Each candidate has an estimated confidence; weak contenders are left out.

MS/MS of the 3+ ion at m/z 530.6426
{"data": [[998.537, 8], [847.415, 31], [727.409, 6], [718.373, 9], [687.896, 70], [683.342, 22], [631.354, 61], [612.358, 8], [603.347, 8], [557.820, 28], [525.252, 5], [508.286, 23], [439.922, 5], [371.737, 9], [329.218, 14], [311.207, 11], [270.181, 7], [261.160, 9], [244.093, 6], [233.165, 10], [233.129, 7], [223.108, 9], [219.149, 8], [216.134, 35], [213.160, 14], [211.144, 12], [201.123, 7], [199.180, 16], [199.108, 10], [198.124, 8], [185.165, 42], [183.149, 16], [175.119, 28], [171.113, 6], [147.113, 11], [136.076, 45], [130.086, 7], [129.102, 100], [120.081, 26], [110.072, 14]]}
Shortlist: {"SKLFVGSEIGQLRR": 0.90}
Modifications: none; Calculated mass: 1588.9049 Da; Precursor mass error: +0.7 ppm; Cleavages seen: 6 of 13; Organism: Aliivibrio salmonicida; Measured neutral mass: 1588.906 Da
Ions assigned: 120.081 imm(F), 171.113 IG internal, 175.119 y1, 198.124 b2-H2O, 199.108 b2-NH3, 216.134 b2, 233.165 LF-CO internal, 261.160 LF internal, 311.207 b3-H2O, 329.218 b3, 371.737 y6 2+, 508.286 y9 2+, 557.820 y10 2+, 612.358 y5-NH3, 631.354 y11 2+, 687.896 y12 2+, 998.537 y9-NH3

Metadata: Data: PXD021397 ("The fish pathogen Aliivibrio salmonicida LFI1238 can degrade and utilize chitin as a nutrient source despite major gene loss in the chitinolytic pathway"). The sample is from Aliivibrio salmonicida LFI1238. Sample conditions: strain: LFI1238; medium: minimal medium with 1% beta-chitin as sole carbon source; time: mid-exponential phase. Enzymatic digestion was performed using trypsin. Recorded with HCD fragmentation (instrument: Q Exactive).